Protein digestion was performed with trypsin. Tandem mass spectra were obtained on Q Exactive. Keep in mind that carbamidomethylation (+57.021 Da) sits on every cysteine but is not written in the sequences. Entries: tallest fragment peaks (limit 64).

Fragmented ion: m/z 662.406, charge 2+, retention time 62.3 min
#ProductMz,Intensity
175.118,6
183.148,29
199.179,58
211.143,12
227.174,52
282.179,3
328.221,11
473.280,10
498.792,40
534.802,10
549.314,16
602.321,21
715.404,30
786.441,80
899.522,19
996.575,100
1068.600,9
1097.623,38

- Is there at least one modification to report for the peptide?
  No modification to report.

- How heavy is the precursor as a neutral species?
  1322.797 Da, which is the difference m/z − 1.00728 multiplied by 2.

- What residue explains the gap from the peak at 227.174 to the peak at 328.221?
  The residue matching the gap of 101.047 is threonine (T), residue mass 101.048.

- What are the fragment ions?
  175.118 -> y1; 473.280 -> y4; 602.321 -> y5; 715.404 -> y6; 786.441 -> y7; 899.522 -> y8; 996.575 -> y9; 498.792 -> y9^2+; 1097.623 -> y10; 549.314 -> y10^2+; 227.174 -> b2; 328.221 -> b3; 199.179 -> a2; 183.148 -> internal PI-CO; 211.143 -> internal PI; 282.179 -> internal PIA

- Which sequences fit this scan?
  LITPIAIEQGLR, 99%